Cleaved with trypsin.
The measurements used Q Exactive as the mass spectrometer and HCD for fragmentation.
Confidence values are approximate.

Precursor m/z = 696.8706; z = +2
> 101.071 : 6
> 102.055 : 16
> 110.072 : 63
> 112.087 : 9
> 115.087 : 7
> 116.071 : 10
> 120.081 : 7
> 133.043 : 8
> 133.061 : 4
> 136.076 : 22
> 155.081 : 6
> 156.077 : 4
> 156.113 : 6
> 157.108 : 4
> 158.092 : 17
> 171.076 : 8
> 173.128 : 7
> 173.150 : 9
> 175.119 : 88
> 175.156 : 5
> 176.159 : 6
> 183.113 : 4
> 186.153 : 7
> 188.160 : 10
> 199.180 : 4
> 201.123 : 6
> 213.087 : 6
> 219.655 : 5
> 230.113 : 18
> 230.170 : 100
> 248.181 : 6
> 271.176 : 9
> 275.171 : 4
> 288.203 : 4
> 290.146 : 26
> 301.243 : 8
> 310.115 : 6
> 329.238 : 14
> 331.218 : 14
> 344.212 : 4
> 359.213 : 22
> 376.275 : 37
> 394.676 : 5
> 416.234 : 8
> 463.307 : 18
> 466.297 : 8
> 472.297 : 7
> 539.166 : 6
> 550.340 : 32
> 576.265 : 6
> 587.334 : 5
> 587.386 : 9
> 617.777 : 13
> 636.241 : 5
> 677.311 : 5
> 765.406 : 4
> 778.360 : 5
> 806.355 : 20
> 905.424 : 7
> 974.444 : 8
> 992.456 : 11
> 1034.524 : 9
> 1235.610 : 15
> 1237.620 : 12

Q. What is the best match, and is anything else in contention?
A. [TMT6plex]-EGC[Carbamidomethyl]TEVSLLR
Match probability: 0.99
Could also be: n/a

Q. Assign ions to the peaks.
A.
  102.055 immonium E
  112.087 immonium R-17
  133.043 immonium C(cam)
  157.108 y1-18
  158.092 y1-17
  175.119 y1
  230.170 intact tag
  271.176 y2-17
  288.203 y2
  331.218 a1
  359.213 b1
  416.234 b2
  576.265 b3
  587.386 y5
  677.311 b4
  778.360 a5
  806.355 b5
  905.424 b6
  974.444 b7-18
  992.456 b7
  1034.524 y9

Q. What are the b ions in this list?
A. b1, b2, b3, b4, b5, b6 and b7.